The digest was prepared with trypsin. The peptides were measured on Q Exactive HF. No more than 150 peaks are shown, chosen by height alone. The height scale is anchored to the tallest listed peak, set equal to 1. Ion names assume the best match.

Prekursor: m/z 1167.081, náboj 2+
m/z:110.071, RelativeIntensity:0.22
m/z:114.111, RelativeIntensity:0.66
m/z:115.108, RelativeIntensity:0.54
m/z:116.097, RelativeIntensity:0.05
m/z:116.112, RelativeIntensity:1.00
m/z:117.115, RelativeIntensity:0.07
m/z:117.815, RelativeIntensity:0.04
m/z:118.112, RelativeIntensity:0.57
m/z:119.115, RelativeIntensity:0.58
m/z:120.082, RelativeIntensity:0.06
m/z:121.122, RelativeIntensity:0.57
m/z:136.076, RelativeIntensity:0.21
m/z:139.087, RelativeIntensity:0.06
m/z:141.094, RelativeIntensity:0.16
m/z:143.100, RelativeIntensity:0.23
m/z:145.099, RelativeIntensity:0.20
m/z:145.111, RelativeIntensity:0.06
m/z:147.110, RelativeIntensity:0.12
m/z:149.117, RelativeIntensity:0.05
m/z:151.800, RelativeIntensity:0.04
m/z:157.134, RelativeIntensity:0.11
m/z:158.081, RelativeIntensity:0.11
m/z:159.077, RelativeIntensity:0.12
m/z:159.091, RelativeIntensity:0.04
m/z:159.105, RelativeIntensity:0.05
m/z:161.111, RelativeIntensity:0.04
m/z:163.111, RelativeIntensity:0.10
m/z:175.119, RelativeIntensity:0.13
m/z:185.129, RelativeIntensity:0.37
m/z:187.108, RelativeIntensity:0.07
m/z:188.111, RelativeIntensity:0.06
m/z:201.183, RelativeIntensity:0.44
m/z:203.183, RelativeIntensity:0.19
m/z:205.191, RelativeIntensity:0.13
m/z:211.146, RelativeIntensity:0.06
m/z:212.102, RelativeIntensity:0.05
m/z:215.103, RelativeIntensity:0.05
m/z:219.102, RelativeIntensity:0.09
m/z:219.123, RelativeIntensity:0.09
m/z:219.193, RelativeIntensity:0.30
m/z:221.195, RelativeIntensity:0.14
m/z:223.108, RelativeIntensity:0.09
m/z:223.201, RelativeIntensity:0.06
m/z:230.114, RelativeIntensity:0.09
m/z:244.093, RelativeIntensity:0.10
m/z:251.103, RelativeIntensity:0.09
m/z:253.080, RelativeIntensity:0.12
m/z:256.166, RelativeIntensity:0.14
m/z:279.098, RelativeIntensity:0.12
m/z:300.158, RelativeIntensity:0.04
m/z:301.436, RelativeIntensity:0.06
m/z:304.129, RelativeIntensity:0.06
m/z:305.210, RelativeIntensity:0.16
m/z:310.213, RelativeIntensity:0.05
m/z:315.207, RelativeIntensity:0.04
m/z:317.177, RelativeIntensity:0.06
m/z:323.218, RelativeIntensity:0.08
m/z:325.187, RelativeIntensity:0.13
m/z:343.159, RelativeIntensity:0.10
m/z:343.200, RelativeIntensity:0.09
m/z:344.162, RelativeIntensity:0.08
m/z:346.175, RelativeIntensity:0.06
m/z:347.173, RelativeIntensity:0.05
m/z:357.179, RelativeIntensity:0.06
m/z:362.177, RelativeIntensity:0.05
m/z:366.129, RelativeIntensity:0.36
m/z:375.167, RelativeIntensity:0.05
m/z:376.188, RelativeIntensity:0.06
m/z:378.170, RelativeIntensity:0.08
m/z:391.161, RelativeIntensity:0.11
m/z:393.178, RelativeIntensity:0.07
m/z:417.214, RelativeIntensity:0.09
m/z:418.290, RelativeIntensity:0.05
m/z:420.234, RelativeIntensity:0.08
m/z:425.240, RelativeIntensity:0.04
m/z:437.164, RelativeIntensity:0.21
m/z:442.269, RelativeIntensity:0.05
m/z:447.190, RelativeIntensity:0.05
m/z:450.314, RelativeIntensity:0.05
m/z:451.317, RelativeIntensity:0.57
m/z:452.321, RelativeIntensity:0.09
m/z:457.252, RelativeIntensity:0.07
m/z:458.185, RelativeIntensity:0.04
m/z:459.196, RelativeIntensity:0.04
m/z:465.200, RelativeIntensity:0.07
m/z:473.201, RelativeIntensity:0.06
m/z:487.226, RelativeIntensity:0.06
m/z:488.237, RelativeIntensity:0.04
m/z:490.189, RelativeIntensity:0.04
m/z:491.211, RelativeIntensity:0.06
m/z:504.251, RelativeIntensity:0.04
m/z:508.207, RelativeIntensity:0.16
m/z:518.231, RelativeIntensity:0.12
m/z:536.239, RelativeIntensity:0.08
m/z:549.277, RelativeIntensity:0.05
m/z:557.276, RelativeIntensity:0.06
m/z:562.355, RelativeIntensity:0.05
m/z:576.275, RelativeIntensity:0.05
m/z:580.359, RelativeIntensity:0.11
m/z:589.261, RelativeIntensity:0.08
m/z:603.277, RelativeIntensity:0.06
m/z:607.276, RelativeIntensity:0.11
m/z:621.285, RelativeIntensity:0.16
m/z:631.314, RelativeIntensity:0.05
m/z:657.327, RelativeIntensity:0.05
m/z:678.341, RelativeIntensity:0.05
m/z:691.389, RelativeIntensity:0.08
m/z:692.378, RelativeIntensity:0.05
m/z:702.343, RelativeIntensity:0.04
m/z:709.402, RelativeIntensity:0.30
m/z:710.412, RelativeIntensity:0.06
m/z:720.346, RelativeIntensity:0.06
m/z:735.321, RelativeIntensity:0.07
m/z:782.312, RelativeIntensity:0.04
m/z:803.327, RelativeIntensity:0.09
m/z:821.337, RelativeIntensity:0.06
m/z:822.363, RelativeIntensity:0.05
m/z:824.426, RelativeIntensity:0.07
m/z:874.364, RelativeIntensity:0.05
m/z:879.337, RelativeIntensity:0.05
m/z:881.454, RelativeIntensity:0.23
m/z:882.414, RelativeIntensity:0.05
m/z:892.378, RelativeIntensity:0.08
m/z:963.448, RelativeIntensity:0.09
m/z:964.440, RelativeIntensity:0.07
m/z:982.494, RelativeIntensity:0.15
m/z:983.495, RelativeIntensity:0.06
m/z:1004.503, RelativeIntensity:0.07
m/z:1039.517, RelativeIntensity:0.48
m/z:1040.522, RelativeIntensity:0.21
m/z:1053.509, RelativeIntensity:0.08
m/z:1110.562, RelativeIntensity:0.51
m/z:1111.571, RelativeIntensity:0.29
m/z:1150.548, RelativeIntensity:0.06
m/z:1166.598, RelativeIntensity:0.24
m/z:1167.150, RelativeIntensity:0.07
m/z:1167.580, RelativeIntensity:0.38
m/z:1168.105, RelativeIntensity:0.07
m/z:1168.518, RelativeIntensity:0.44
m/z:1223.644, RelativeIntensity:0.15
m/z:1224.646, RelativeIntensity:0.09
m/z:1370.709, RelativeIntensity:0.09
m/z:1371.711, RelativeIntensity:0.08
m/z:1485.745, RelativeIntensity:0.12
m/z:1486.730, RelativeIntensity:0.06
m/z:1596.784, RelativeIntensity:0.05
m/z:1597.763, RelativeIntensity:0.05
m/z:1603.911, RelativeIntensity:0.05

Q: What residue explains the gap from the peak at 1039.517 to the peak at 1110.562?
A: A gap of 71.045 fits alanine (A), residue mass 71.037.

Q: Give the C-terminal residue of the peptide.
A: Lysine, written K.

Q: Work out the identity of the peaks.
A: 451.32 y1 +K[+304.2054]; 580.36 y2 +E; 709.40 y3 +E; 824.43 y4 +D; 881.45 y5 +G; 982.49 y6 +T; 1039.52 y7 +G; 1110.56 y8 +A; 1223.64 y9 +I; 1370.71 y10 +F; 1485.75 y11 +D; 185.13 b2 +IA; 256.17 b3 +A; 343.20 b4 +S; 621.29 b6 +YD; 720.35 b7 +V; 963.45 b9 +QD; 562.36 y2-H2O; 691.39 y3-H2O; 692.38 y3-NH3; 1596.78 y12-NH3; 325.19 b4-H2O; 603.28 b6-H2O; 702.34 b7-H2O; 157.13 a2; 212.10 AAS-H2O internal; 230.11 AAS internal; 343.16 DVQ internal; 366.13 SYD internal; 376.19 DFI internal; 391.16 QDF internal; 393.18 AASY internal; 437.16 ASYD internal; 458.19 DVQD internal; 465.20 SYDV internal; 136.08 Y immonium; 305.21 cleaved tag; 114.11 reporter ion; 115.11 reporter ion; 116.11 reporter ion; 117.12 reporter ion; 118.11 reporter ion; 119.12 reporter ion; 121.12 reporter ion; 452.32 y1 iso1; 710.41 y3 iso1; 983.50 y6 iso1; 1040.52 y7 iso1; 1111.57 y8 iso1; 1224.65 y9 iso1; 1371.71 y10 iso1

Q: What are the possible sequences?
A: IAASYDVQDFIAGTGDEEK[+304.2054]
P(correct): 99%

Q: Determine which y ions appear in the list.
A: y1, y2, y3, y4, y5, y6, y7, y8, y9, y10 and y11.

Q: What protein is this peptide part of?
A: Beta-1,3-glucan binding protein (C7M84_011250, A0A423T1V1), residues 1518 to 1536 (not unique: other genes encoding it, 2).